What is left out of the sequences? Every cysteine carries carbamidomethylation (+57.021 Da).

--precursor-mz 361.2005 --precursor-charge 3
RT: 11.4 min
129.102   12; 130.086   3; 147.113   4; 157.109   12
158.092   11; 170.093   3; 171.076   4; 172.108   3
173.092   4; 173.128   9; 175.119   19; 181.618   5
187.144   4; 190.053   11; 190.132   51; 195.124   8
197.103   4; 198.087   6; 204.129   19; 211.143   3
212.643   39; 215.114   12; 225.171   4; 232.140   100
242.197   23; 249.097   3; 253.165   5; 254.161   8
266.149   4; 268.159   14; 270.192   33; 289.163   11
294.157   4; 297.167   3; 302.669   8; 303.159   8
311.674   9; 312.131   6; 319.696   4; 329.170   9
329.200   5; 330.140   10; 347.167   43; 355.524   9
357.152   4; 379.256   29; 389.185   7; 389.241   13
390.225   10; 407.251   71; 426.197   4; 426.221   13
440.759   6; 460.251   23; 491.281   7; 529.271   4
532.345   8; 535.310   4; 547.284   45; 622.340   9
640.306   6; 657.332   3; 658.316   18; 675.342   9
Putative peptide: RLHQSLDGR - very strong
Monoisotopic mass: 1080.5788 Da
Share of listed intensity explained: 69%
Peak annotations: 157.11 (y1-H2O+), 158.09 (y1-NH3+), 175.12 (y1+), 195.12 (b3-H2O++), 204.13 (b3++), 215.11 (y2-NH3+), 232.14 (y2+), 242.20 (a2+), 253.17 (b2-NH3+), 268.16 (b4++), 270.19 (b2+), 302.67 (b5-H2O++), 303.16 (b5-NH3++), 311.67 (b5++), 329.17 (y6-H2O++), 330.14 (y3-NH3+), 347.17 (y3+), 355.52 (p-NH3+++), 379.26 (a3+), 389.24 (b3-H2O+), 390.23 (b3-NH3+), 407.25 (b3+), 460.25 (y4+), 529.27 (y5-H2O+), 535.31 (b4+), 547.28 (y5+), 622.34 (b5+), 657.33 (y6-H2O+), 658.32 (y6-NH3+), 675.34 (y6+)

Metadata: The sample material stems from Homo sapiens. Experimental condition: clinical group: histologically normal; time: fetal; material: ovary; extract: basic reversed-phase peptide fractionation; method: basic reversed-phase fractionation, LTQ Orbitrap Elite; fraction: 17. Protease used: trypsin. Ion dissociation was performed by HCD.